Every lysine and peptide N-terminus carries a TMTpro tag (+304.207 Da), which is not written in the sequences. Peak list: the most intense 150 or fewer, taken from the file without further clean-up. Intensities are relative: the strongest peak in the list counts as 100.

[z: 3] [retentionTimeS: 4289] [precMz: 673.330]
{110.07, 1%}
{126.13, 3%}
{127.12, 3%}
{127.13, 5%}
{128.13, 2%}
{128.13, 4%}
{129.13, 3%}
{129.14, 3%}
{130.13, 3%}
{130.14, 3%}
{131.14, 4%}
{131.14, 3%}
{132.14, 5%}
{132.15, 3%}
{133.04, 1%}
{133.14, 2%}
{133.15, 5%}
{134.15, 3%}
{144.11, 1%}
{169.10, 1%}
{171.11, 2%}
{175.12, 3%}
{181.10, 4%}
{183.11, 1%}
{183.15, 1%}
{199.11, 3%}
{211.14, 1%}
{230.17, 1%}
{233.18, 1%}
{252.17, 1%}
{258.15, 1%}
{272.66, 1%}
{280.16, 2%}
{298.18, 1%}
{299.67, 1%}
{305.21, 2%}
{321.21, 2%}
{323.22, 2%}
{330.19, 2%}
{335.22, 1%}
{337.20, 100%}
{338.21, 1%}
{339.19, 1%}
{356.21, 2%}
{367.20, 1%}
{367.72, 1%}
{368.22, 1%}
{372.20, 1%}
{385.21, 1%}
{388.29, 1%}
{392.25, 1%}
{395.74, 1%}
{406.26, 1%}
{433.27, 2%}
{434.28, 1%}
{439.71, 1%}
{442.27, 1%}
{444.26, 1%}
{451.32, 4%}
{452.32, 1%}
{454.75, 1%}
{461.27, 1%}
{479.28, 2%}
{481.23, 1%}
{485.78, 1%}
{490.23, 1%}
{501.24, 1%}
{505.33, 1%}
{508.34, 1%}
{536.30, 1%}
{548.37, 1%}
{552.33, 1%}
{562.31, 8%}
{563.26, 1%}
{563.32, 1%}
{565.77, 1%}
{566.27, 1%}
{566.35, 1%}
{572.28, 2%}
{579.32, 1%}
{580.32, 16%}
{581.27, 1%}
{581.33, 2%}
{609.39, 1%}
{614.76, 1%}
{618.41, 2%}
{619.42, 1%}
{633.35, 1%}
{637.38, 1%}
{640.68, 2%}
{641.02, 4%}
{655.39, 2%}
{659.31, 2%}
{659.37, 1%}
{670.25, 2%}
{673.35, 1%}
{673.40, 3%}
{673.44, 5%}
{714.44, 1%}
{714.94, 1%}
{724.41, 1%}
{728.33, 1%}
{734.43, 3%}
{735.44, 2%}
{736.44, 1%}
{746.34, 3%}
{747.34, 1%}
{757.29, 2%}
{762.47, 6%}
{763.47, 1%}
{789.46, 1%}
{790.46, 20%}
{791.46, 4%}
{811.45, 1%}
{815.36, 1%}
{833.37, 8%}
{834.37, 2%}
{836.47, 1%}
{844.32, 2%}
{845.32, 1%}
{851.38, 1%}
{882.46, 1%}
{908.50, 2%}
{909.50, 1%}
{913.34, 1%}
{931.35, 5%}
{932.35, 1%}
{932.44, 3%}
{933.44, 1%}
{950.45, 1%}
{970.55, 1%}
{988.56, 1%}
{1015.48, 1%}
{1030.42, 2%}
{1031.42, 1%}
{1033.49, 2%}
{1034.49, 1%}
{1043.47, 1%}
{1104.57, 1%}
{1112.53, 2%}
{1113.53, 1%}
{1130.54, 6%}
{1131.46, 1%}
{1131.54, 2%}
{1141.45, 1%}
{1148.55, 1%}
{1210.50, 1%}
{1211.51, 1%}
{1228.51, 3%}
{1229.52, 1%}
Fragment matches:
175.12 y1
670.25 y5
757.29 y6
844.32 y7
931.35 y8
1030.42 y9
1131.46 y10
1228.51 y11
614.76 y11 2+
392.25 b1
479.28 b2
580.32 b3
790.46 b5
988.56 b7
258.15 y2-H3PO4
372.20 y3-H3PO4
501.24 y4-H3PO4
572.28 y5-H3PO4
659.31 y6-H3PO4
746.34 y7-H3PO4
833.37 y8-H3PO4
913.34 y8-H2O
932.44 y9-H3PO4
1033.49 y10-H3PO4
1130.54 y11-H3PO4
1210.50 y11-H2O
565.77 y11-H3PO4 2+
461.27 b2-H2O
562.31 b3-H2O
659.37 b4-H2O
970.55 b7-H2O
552.33 a3
762.47 a5
280.16 int(PTV-H2O)
298.18 int(PTV)
385.21 int(PTVS)
305.21 cleaved tag
126.13 reporter ion
127.12 reporter ion
127.13 reporter ion
128.13 reporter ion
128.13 reporter ion
129.13 reporter ion
129.14 reporter ion
130.13 reporter ion
130.14 reporter ion
131.14 reporter ion
131.14 reporter ion
132.14 reporter ion
132.15 reporter ion
133.14 reporter ion
133.15 reporter ion
134.15 reporter ion
563.32 b3-H2O isotope
566.27 y11-H3PO4 2+ isotope
581.33 b3 isotope
747.34 y7-H3PO4 isotope
763.47 a5 isotope
791.46 b5 isotope
834.37 y8-H3PO4 isotope
845.32 y7 isotope
932.35 y8 isotope
933.44 y9-H3PO4 isotope
1031.42 y9 isotope
1034.49 y10-H3PO4 isotope
1131.54 y11-H3PO4 isotope
1211.51 y11-H2O isotope
1229.52 y11 isotope
Peptide call: SSTPLPTVSSSAENT(+79.97)R
How sure: 0.95
Formula: C74[13C]7H138N21[15N]2O34P
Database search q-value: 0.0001

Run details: The proteins were cleaved with trypsin. The data were collected using HCD fragmentation.